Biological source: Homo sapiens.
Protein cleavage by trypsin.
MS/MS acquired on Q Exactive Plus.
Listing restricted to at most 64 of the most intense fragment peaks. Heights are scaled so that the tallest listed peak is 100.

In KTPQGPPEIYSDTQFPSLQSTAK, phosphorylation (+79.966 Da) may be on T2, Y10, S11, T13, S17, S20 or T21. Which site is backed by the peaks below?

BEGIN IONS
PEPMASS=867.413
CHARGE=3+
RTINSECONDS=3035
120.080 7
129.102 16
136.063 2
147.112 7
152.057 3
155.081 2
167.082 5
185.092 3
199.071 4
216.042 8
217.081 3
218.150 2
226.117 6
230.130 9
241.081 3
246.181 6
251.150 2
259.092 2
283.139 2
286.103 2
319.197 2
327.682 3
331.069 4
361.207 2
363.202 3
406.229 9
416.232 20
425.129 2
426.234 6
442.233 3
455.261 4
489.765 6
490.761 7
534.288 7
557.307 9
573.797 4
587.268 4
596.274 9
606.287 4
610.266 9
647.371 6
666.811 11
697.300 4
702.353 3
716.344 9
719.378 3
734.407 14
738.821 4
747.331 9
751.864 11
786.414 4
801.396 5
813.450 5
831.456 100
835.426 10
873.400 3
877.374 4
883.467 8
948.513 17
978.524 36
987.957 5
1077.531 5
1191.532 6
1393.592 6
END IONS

Y10 carries the modification: KTPQGPPEIY[Phospho]SDTQFPSLQSTAK. Ion(s) b10^2 at 596.274 and b10 at 1191.532: match for Y10, no match for S11. The ions b10^2 at 596.274, b10 at 1191.532 and b12 at 1393.592 fit Y10 and not T13. Y10 fits y8^2 at 416.232, y8 at 831.456 and y9 at 978.524; the alternative, S17, fails to.

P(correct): 98%
Peak annotations: 120.080 F immonium; 129.102 y1-18; 147.112 y1; 155.081 int. GP; 167.082 int. PS-18; 185.092 int. PS; 199.071 int. DT-18; 216.042 Y(ph) immonium; 217.081 int. DT; 218.150 y2; 226.117 int. PQ; 283.139 int. PQG; 319.197 y3; 331.069 int. Y[Phospho]S; 406.229 y4; 416.232 y8^2; 426.234 int. PSLQ; 455.261 b4; 489.765 y9^2; 534.288 y5; 587.268 b10-18^2; 596.274 b10^2; 606.287 int. PQGPPE; 647.371 y6; 697.300 b12^2; 734.407 y7; 738.821 b13-18^2; 813.450 y8-18; 831.456 y8; 835.426 b8; 948.513 b9; 978.524 y9; 1191.532 b10; 1393.592 b12